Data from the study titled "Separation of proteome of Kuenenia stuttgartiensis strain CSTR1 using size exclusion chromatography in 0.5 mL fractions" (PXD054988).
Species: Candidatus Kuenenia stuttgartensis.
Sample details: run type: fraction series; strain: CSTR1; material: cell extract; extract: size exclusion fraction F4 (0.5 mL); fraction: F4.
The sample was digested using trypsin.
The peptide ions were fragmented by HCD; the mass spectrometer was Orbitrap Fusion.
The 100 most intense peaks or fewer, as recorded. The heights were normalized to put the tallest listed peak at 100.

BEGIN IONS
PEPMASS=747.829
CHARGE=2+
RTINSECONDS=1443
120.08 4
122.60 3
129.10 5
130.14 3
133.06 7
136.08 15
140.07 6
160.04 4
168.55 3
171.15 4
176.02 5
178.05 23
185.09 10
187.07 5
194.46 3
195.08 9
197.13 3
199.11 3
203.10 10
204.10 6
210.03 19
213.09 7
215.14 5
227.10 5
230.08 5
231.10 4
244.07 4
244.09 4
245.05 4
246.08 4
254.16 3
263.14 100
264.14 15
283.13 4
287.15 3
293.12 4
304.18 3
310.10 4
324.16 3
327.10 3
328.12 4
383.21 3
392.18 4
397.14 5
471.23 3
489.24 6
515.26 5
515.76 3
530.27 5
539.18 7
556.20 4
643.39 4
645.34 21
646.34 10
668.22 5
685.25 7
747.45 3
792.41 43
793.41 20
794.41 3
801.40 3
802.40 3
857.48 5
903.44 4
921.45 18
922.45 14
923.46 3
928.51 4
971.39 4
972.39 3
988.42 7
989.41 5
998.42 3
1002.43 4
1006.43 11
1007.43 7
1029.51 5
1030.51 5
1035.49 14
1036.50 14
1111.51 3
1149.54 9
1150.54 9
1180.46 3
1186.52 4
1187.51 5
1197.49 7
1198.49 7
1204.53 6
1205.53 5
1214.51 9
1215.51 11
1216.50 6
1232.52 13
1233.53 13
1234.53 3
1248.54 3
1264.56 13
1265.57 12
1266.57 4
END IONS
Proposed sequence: ETDNNEFRPEPF
Probability correct: 0.99
Modified residues: none
Share of listed intensity explained: 65%
Bonds covered: 9 of 11
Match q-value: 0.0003
Residues whose order the peaks leave open: E1-T2, P11-F12
Peak identities: [(263.14, "y(2) +PF"), (392.18, "y(3) +E"), (489.24, "y(4) +P"), (645.34, "y(5) +R"), (792.41, "y(6) +F"), (921.45, "y(7) +E"), (1035.49, "y(8) +N"), (1149.54, "y(9) +N"), (1264.56, "y(10) +D"), (231.10, "b(2) +ET"), (1006.43, "b(8)"), (1232.52, "b(10) +PE"), (471.23, "y(4)-18"), (903.44, "y(7)-18"), (213.09, "b(2)-18"), (328.12, "b(3)-18"), (556.20, "b(5)-18"), (685.25, "b(6)-18"), (988.42, "b(8)-18"), (1214.51, "b(10)-18"), (203.10, "a(2)"), (1204.53, "a(10)"), (199.11, "PE-28 internal"), (227.10, "PE internal"), (230.08, "DN internal"), (244.09, "NE internal"), (254.16, "RP internal"), (304.18, "FR internal"), (324.16, "PEP internal"), (383.21, "RPE internal"), (530.27, "EFRP internal"), (120.08, "F immonium"), (264.14, "y(2) M+1"), (646.34, "y(5) M+1"), (793.41, "y(6) M+1"), (794.41, "y(6) M+2"), (922.45, "y(7) M+1"), (923.46, "y(7) M+2"), (989.41, "b(8)-18 M+1"), (1007.43, "b(8) M+1"), (1036.50, "y(8) M+1"), (1150.54, "y(9) M+1"), (1205.53, "a(10) M+1"), (1215.51, "b(10)-18 M+1"), (1216.50, "b(10)-18 M+2"), (1233.53, "b(10) M+1"), (1234.53, "b(10) M+2"), (1265.57, "y(10) M+1"), (1266.57, "y(10) M+2")]